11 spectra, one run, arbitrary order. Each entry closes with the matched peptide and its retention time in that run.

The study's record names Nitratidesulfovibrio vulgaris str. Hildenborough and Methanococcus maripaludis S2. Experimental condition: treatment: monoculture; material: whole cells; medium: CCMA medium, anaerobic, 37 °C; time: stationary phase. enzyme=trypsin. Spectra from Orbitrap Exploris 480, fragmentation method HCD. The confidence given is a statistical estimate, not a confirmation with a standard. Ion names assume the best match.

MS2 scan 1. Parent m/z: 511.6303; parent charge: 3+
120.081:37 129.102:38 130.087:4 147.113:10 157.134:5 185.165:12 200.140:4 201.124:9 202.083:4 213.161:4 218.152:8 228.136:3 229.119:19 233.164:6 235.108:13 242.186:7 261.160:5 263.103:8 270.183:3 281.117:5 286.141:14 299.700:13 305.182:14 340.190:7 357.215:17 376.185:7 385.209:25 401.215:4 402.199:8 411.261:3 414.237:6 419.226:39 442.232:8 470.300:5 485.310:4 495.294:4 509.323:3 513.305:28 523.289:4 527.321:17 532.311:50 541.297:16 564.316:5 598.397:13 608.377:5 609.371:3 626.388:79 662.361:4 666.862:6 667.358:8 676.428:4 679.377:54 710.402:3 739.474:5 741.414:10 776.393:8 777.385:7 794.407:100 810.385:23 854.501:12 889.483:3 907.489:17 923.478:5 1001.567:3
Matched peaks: 147.113 [y1], 218.152 [y2], 305.182 [y3], 419.226 [y4], 532.311 [y5], 679.377 [y6], 340.190 [y6++], 794.407 [y7], 907.489 [y8], 710.402 [y13++], 242.186 [b2], 357.215 [b3], 470.300 [b4], 527.321 [b5], 626.388 [b6], 739.474 [b7], 854.501 [b8], 1001.567 [b9], 129.102 [y1-H2O], 130.087 [y1-NH3], 200.140 [y2-H2O], 201.124 [y2-NH3], 401.215 [y4-H2O], 402.199 [y4-NH3], 776.393 [y7-H2O], 777.385 [y7-NH3], 889.483 [y8-H2O], 523.289 [y10-H2O++], 608.377 [b6-H2O], 598.397 [a6], 185.165 [internal-VI-CO], 202.083 [internal-NS], 213.161 [internal-VI], 228.136 [internal-LN], 229.119 [internal-DL], 233.164 [internal-FL-CO], 235.108 [internal-DF-CO], 261.160 [internal-FL], 263.103 [internal-DF], 270.183 [internal-LGV], 286.141 [internal-DLG], 376.185 [internal-IDF], 385.209 [internal-DLGV], 414.237 [internal-KDLG], 120.081 [imm. F]
Proposed sequence: IKDLGVIDFLNSAK (prob. 99%)
RT: 35.8 min

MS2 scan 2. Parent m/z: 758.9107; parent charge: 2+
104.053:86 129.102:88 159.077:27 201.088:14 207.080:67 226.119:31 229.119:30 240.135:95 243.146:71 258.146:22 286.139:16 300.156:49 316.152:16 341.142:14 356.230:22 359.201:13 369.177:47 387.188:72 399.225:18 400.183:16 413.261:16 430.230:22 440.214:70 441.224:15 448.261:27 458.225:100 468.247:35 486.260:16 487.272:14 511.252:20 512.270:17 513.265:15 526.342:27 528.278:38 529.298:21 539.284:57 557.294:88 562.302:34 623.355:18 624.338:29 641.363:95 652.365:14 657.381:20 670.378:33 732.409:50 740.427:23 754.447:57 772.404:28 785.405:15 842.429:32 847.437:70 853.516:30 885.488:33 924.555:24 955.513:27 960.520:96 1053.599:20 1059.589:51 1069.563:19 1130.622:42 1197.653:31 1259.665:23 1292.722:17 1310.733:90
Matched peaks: 207.080 [y2], 448.261 [y4], 562.302 [y5], 732.409 [y7], 847.437 [y8], 960.520 [y9], 1059.589 [y10], 1130.622 [y11], 1259.665 [y12], 159.077 [b2], 258.146 [b3], 387.188 [b4], 458.225 [b5], 557.294 [b6], 670.378 [b7], 785.405 [b8], 842.429 [b9], 955.513 [b10], 1069.563 [b11], 1197.653 [b12], 1310.733 [b13], 240.135 [b3-H2O], 369.177 [b4-H2O], 440.214 [b5-H2O], 539.284 [b6-H2O], 652.365 [b7-H2O], 1292.722 [b13-H2O], 430.230 [a5], 529.298 [a6], 201.088 [internal-EA], 229.119 [internal-VE], 243.146 [internal-NK], 286.139 [internal-IDG], 300.156 [internal-VEA], 316.152 [internal-SVE], 356.230 [internal-INK], 399.225 [internal-VEAV], 400.183 [internal-DGIN], 487.272 [internal-NKLM], 104.053 [imm. M]
Proposed sequence: ASVEAVIDGINKLMG (prob. 99%)
RT: 47.1 min

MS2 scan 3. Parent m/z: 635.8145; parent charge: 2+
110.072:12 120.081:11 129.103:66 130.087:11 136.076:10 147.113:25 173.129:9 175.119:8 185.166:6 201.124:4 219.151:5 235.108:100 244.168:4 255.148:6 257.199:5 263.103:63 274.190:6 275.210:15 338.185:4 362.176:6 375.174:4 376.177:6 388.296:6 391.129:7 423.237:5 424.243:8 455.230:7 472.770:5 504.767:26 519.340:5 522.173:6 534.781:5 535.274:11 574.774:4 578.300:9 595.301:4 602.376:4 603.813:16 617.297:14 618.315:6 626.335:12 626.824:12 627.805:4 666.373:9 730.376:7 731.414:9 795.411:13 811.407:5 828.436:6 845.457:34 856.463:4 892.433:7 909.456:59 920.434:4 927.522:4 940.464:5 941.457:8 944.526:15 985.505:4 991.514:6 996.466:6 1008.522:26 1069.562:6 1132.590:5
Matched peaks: 147.113 [y1], 275.210 [y2], 388.296 [y3], 519.340 [y4], 666.373 [y5], 795.411 [y6], 909.456 [y7], 455.230 [y7++], 1008.522 [y8], 504.767 [y8++], 578.300 [y9++], 263.103 [b2], 362.176 [b3], 129.103 [y1-H2O], 130.087 [y1-NH3], 257.199 [y2-H2O], 731.414 [y6-CH4SO], 845.457 [y7-CH4SO], 892.433 [y7-NH3], 944.526 [y8-CH4SO], 991.514 [y8-NH3], 472.770 [y8-CH4SO++], 235.108 [a2], 603.813 [parent-CH4SO++], 391.129 [internal-NEM[Oxidation]], 522.173 [internal-NEM[Oxidation]M], 120.081 [imm. F]
Proposed sequence: DFVNEM[Oxidation]MIKK (prob. 90%); alternatively DFVNEMM[Oxidation]IKK (prob. 10%)
RT: 19.7 min

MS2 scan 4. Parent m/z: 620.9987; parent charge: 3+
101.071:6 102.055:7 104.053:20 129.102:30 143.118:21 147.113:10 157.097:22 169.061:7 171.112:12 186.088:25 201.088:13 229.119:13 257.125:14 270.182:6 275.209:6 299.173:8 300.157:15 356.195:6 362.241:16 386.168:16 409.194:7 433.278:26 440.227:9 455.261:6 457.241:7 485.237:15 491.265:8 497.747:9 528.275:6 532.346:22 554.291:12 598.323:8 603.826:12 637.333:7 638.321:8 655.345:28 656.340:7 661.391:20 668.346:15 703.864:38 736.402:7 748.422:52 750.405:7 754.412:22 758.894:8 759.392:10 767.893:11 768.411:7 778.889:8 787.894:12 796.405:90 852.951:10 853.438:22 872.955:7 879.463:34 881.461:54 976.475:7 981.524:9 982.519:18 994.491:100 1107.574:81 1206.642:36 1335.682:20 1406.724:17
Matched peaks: 147.113 [y1], 275.209 [y2], 362.241 [y3], 433.278 [y4], 532.346 [y5], 661.391 [y6], 748.422 [y7], 879.463 [y8], 994.491 [y9], 497.747 [y9++], 1107.574 [y10], 554.291 [y10++], 1206.642 [y11], 603.826 [y11++], 1335.682 [y12], 668.346 [y12++], 1406.724 [y13], 703.864 [y13++], 767.893 [y14++], 796.405 [y15++], 852.951 [y16++], 881.461 [y17++], 157.097 [b2], 270.182 [b3], 455.261 [b5], 655.345 [b7], 754.412 [b8], 982.519 [b10], 976.475 [y9-H2O], 758.894 [y14-H2O++], 787.894 [y15-NH3++], 637.333 [b7-H2O], 638.321 [b7-NH3], 736.402 [b8-H2O], 129.102 [a2], 143.118 [internal-GI-CO], 171.112 [internal-GI], 186.088 [internal-GQ], 201.088 [internal-AE], 229.119 [internal-EV], 257.125 [internal-GQA], 299.173 [internal-IGQ], 300.157 [internal-AEV], 356.195 [internal-GIGQ], 386.168 [internal-GQAE], 101.071 [imm. Q], 102.055 [imm. E], 104.053 [imm. M], 759.392 [y14-H2O++ M+1]
Proposed sequence: VGIGQAEVIDMSEVASKK (prob. 99%)
RT: 28.3 min

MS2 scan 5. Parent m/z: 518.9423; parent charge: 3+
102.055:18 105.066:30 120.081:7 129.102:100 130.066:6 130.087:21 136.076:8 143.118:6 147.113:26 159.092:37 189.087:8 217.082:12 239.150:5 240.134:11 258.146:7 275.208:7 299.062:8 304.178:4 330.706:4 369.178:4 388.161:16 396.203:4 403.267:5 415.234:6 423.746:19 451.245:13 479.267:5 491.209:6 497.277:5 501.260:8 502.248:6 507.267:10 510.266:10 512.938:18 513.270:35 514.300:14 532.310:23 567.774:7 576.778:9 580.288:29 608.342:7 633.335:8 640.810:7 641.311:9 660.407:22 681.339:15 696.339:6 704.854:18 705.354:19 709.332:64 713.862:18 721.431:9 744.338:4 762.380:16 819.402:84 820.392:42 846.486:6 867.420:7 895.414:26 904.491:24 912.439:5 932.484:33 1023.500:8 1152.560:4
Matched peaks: 147.113 [y1], 275.208 [y2], 403.267 [y3], 532.310 [y4], 660.407 [y5], 330.706 [y5++], 846.486 [y6], 423.746 [y6++], 304.178 [b2], 451.245 [b3], 580.288 [b4], 709.332 [b5], 895.414 [b6], 1023.500 [b7], 1152.560 [b8], 576.778 [b8++], 640.810 [b9++], 704.854 [b10++], 129.102 [y1-H2O], 130.087 [y1-NH3], 514.300 [y4-H2O], 258.146 [y4-NH3++], 415.234 [y6-NH3++], 479.267 [y7-H2O++], 567.774 [b8-H2O++], 696.339 [b10-NH3++], 681.339 [a5], 867.420 [a6], 512.938 [parent-H2O+++], 513.270 [parent-NH3+++], 102.055 [imm. E], 120.081 [imm. F], 159.092 [imm. W], 641.311 [b9++ M+1], 705.354 [b10++ M+1]
Proposed sequence: RFFEEWKEQKK (prob. 99%)
RT: 15.5 min

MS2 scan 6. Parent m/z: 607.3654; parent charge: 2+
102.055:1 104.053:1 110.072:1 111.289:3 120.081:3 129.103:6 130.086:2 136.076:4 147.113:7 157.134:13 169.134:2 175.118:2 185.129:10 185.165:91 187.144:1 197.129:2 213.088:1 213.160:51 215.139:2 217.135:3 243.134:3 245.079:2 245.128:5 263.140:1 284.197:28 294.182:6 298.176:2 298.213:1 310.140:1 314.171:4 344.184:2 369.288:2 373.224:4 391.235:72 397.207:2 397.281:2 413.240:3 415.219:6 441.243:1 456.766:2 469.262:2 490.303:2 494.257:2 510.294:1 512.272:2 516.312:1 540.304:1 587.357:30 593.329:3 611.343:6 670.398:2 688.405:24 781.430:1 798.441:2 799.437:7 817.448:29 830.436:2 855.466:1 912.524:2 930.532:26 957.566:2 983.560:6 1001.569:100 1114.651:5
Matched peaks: 147.113 [y1], 294.182 [y2], 391.235 [y3], 490.303 [y4], 587.357 [y5], 688.405 [y6], 817.448 [y7], 930.532 [y8], 1001.569 [y9], 1114.651 [y10], 213.160 [b2], 284.197 [b3], 397.281 [b4], 129.103 [y1-H2O], 130.086 [y1-NH3], 373.224 [y3-H2O], 670.398 [y6-H2O], 799.437 [y7-H2O], 912.524 [y8-H2O], 456.766 [y8-H2O++], 983.560 [y9-H2O], 185.165 [a2], 369.288 [a4], 157.134 [internal-IA-CO], 169.134 [internal-PV-CO], 185.129 [internal-IA], 197.129 [internal-PV], 215.139 [internal-LE-CO], 217.135 [internal-PF-CO], 243.134 [internal-LE], 245.128 [internal-PF], 298.176 [internal-TPV], 298.213 [internal-IAL], 314.171 [internal-ALE], 344.184 [internal-LET], 415.219 [internal-ALET], 102.055 [imm. E], 120.081 [imm. F]
Proposed sequence: VIALETPVPFK (prob. 99%)
RT: 32.1 min

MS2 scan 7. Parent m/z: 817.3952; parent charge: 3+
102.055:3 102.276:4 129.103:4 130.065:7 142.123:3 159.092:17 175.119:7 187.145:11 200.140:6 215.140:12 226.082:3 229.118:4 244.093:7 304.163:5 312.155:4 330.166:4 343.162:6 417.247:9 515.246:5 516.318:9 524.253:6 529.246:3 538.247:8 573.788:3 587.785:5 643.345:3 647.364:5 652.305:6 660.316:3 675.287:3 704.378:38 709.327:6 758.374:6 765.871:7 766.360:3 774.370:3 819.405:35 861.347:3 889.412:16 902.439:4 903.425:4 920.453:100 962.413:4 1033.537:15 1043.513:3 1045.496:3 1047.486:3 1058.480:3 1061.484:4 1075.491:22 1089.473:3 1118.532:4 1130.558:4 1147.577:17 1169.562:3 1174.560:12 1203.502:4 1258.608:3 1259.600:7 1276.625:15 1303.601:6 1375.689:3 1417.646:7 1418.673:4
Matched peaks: 175.119 [y1], 304.163 [y2], 417.247 [y3], 516.318 [y4], 704.378 [y6], 819.405 [y7], 920.453 [y8], 1033.537 [y9], 1147.577 [y10], 1276.625 [y11], 1375.689 [y12], 1118.532 [y19++], 215.140 [b2], 330.166 [b3], 515.246 [b5], 643.345 [b6], 758.374 [b7], 889.412 [b8], 1075.491 [b9], 538.247 [b9++], 1174.560 [b10], 587.785 [b10++], 1303.601 [b11], 652.305 [b11++], 1417.646 [b12], 709.327 [b12++], 765.871 [b13++], 902.439 [y8-H2O], 903.425 [y8-NH3], 1130.558 [y10-NH3], 1258.608 [y11-H2O], 1259.600 [y11-NH3], 312.155 [b3-H2O], 529.246 [b9-H2O++], 187.145 [a2], 226.082 [internal-EN-H2O], 229.118 [internal-VE], 244.093 [internal-EN], 343.162 [internal-VEN], 102.055 [imm. E], 159.092 [imm. W]
Proposed sequence: ITDANKDMWVENITDGMVIER (prob. 99%)
RT: 36.9 min

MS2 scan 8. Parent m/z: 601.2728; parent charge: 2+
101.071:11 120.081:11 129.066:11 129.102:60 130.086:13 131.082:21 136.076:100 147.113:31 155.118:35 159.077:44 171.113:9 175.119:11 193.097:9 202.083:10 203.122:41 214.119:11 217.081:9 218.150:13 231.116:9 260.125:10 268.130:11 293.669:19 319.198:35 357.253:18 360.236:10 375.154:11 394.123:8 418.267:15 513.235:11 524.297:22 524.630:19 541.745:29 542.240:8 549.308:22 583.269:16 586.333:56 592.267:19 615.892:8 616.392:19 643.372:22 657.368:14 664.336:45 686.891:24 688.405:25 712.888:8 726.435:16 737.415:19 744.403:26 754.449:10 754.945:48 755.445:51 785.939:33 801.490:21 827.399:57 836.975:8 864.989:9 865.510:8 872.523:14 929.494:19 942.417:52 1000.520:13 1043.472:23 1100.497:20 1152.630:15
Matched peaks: 147.113 [y1], 218.150 [y2], 319.198 [y3], 418.267 [y4], 549.308 [y5], 664.336 [y6], 827.399 [y7], 942.417 [y8], 1043.472 [y9], 1100.497 [y10], 159.077 [b2], 260.125 [b3], 375.154 [b4], 129.102 [y1-H2O], 130.086 [y1-NH3], 513.235 [y9-H2O++], 541.745 [y10-H2O++], 542.240 [y10-NH3++], 131.082 [a2], 592.267 [parent-H2O++], 203.122 [internal-MV-CO], 217.081 [internal-TD], 231.116 [internal-MV], 394.123 [internal-DYD], 136.076 [imm. Y]
Proposed sequence: TGTDYDMVTAK (prob. 90%)
RT: 17.0 min

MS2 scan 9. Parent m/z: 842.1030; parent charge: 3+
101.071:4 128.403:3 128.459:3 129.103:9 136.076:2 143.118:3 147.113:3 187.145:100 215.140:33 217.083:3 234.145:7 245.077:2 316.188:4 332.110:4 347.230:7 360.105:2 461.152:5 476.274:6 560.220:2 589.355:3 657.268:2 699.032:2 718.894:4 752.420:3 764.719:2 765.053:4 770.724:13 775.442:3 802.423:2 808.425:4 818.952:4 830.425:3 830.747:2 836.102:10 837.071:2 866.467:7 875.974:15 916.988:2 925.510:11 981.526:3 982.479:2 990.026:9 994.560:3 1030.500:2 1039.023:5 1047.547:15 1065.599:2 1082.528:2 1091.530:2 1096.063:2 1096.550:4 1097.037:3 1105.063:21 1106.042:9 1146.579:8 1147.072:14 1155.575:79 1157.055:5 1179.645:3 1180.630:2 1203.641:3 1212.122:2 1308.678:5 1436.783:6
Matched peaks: 147.113 [y1], 234.145 [y2], 347.230 [y3], 476.274 [y4], 589.355 [y5], 752.420 [y6], 866.467 [y7], 994.560 [y8], 1065.599 [y9], 1179.645 [y10], 1308.678 [y11], 1436.783 [y12], 718.894 [y12++], 775.442 [y13++], 818.952 [y14++], 875.974 [y15++], 925.510 [y16++], 990.026 [y17++], 1047.547 [y18++], 1105.063 [y19++], 1155.575 [y20++], 770.724 [y20+++], 1212.122 [y21++], 215.140 [b2], 316.188 [b3], 129.103 [y1-H2O], 916.988 [y16-NH3++], 981.526 [y17-NH3++], 1039.023 [y18-NH3++], 1096.063 [y19-H2O++], 1096.550 [y19-NH3++], 1146.579 [y20-H2O++], 1147.072 [y20-NH3++], 657.268 [b6-H2O], 187.145 [a2], 836.102 [parent-H2O+++], 217.083 [internal-TD], 245.077 [internal-DE], 332.110 [internal-TDD], 360.105 [internal-DDE], 461.152 [internal-TDDE], 136.076 [imm. Y]
Proposed sequence: TLTDDEVNSIKENAKNYLELSK (prob. 99%)
RT: 32.5 min

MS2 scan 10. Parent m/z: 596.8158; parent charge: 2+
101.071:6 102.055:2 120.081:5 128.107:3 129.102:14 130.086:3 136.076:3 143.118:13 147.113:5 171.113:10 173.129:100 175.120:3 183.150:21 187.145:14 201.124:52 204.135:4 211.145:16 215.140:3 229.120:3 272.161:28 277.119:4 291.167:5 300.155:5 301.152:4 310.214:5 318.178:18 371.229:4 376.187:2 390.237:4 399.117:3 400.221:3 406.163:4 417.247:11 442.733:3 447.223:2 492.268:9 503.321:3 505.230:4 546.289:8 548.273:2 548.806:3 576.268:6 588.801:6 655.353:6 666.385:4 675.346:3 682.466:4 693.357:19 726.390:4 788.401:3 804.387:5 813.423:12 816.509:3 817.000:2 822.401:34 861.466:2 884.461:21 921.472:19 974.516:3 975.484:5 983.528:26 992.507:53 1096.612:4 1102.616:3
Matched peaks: 147.113 [y1], 204.135 [y2], 318.178 [y3], 417.247 [y4], 546.289 [y5], 693.357 [y6], 822.401 [y7], 921.472 [y8], 992.507 [y9], 201.124 [b2], 272.161 [b3], 371.229 [b4], 129.102 [y1-H2O], 130.086 [y1-NH3], 301.152 [y3-NH3], 400.221 [y4-NH3], 675.346 [y6-H2O], 804.387 [y7-H2O], 975.484 [y9-NH3], 173.129 [a2], 143.118 [internal-VA-CO], 171.113 [internal-VA], 229.120 [internal-VE], 277.119 [internal-EF], 300.155 [internal-AVE], 376.187 [internal-VEF], 406.163 [internal-EFE], 447.223 [internal-AVEF], 505.230 [internal-VEFE], 102.055 [imm. E], 120.081 [imm. F]
Proposed sequence: TVAVEFEVNGK (prob. 99%)
Likely interfering peptide: QGDDLYLVGSK, charge 2, m/z 597.81; its peaks: 291.167 [y3], 390.237 [y4], 503.321 [y5], 666.385 [y6]
RT: 23.9 min

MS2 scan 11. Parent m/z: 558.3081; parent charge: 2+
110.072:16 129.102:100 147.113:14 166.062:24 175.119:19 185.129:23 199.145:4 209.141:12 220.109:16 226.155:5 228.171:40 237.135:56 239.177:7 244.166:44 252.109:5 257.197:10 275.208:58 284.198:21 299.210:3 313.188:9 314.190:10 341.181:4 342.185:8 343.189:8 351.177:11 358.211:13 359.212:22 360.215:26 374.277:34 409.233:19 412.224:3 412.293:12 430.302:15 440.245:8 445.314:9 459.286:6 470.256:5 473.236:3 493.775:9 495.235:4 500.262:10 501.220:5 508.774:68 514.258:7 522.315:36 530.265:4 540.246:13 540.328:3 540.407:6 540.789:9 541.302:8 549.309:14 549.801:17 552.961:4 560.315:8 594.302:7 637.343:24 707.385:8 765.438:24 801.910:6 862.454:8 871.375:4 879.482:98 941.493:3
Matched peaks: 175.119 [y1], 409.233 [y3], 522.315 [y4], 637.343 [y5], 765.438 [y6], 879.482 [y7], 440.245 [y7++], 508.774 [y8++], 237.135 [b2], 351.177 [b3], 594.302 [b5], 707.385 [b6], 941.493 [b8], 862.454 [y7-NH3], 500.262 [y8-NH3++], 209.141 [a2], 252.109 [internal-HN], 495.235 [internal-HNKD], 110.072 [imm. H]
Proposed sequence: VHNKDLPHR (prob. 99%)
RT: 7.0 min